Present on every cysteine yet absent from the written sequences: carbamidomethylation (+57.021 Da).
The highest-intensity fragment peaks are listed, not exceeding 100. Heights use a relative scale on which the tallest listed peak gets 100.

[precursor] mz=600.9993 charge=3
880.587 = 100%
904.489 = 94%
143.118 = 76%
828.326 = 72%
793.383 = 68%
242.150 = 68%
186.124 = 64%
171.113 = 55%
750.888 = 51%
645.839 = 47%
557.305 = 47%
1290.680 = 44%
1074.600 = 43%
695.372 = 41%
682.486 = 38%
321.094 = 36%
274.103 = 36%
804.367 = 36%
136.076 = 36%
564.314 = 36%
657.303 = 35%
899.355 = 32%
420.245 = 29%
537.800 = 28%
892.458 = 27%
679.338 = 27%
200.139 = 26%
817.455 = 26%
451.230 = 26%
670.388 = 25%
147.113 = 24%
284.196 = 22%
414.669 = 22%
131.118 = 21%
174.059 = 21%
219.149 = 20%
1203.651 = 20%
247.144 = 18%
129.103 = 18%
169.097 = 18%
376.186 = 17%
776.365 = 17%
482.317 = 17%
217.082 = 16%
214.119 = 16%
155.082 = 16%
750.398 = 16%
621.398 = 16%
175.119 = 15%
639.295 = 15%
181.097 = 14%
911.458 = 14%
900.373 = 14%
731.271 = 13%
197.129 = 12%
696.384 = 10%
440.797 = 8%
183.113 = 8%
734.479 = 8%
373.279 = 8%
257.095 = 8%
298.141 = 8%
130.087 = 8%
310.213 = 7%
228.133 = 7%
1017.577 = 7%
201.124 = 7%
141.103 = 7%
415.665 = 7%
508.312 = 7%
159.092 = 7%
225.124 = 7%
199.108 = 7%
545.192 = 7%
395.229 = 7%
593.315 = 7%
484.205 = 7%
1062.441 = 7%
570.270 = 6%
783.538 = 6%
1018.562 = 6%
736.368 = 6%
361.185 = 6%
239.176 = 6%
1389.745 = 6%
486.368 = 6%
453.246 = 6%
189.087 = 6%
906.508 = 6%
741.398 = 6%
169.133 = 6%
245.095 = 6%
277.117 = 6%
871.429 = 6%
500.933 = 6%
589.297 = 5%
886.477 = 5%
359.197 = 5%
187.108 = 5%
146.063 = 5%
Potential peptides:
* GLLQVSEGLSFLHSSVK (99%)
Mods: none
Chemical formula: C81H133N21O25
Calculated mass: 1799.9781 Da
Precursor error: -1.2 ppm
Bond coverage: 12 of 16
Source protein: SCY1-like protein 2 (SCYL2, Q6P3W7)
Position in protein: 157-173
Taxon: Homo sapiens
Observed mass: 1799.976 Da
Annotated peaks: 129.103 [y1-H2O], 130.087 [y1-NH3], 143.118 [a2], 147.113 [y1], 171.113 [b2], 274.103 [internal SEG], 284.196 [b3], 395.229 [b4-NH3], 420.245 [y4], 537.800 [y10^2], 557.305 [y5], 593.315 [y11-H2O^2], 645.839 [y12^2], 670.388 [y6], 695.372 [y13^2], 750.398 [y14-H2O^2], 750.888 [y14-NH3^2], 817.455 [y7], 886.477 [y8-H2O], 904.489 [y8], 1017.577 [y9], 1074.600 [y10], 1290.680 [y12], 1389.745 [y13]

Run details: Sample species: Homo sapiens. Tandem mass spectra were obtained by HCD.